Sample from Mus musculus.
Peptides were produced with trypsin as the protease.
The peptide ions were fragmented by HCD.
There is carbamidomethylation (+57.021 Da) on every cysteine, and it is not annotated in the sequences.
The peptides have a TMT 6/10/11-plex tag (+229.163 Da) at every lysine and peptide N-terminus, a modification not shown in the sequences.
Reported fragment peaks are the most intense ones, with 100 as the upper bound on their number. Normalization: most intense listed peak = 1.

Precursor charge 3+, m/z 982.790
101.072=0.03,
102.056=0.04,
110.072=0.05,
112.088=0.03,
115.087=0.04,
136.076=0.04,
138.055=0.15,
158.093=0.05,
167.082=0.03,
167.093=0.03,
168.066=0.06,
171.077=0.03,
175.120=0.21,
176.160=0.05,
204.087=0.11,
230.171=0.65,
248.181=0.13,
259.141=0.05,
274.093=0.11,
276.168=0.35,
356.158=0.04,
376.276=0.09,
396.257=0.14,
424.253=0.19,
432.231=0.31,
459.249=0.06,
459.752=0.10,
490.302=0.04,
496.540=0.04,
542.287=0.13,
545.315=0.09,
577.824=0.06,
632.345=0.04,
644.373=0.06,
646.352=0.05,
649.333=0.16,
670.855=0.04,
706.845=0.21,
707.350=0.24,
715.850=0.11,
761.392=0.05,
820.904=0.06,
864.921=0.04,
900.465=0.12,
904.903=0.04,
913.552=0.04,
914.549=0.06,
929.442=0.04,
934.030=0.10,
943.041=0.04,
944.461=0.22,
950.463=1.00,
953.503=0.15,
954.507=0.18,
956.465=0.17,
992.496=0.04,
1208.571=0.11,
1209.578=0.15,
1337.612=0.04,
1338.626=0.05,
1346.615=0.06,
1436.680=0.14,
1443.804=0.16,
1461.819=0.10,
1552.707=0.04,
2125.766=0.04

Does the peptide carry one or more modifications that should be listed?
Yes, it carries phosphorylation on S8.

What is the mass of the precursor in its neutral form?
2945.348 Da [(m/z − 1.00728) × 3].

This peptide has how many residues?
Its length is 25 residues.

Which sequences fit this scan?
SDISERPS(ph)VDDVESETGSTGALETR [0.99]

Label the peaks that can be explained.
175.120  y1
276.168  y2
646.352  y6
992.496  y10
1208.571  y12
1337.612  y13
1436.680  y14
432.231  b2
545.315  b3
632.345  b4
761.392  b5
459.249  b6++
158.093  y1-NH3
259.141  y2-NH3
900.465  b6-NH3
542.287  b8-H3PO4++
649.333  b10-H3PO4++
706.845  b11-H3PO4++
820.904  b13-H3PO4++
904.903  b14-NH3++
102.056  imm. E
112.088  imm. R-NH3
230.171  cleaved tag
707.350  b11-H3PO4++ isotope
1209.578  y12 isotope
1338.626  y13 isotope

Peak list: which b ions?
b2, b3, b4, b5 and b6.

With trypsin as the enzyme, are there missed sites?
Zero missed sites.

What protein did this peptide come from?
Phospholipid transfer protein C2CD2L (C2cd2l, Q80X80), residues 606 to 630 (not unique: other genes encoding it, 1).

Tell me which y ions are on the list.
y1, y2, y6, y10, y12, y13 and y14.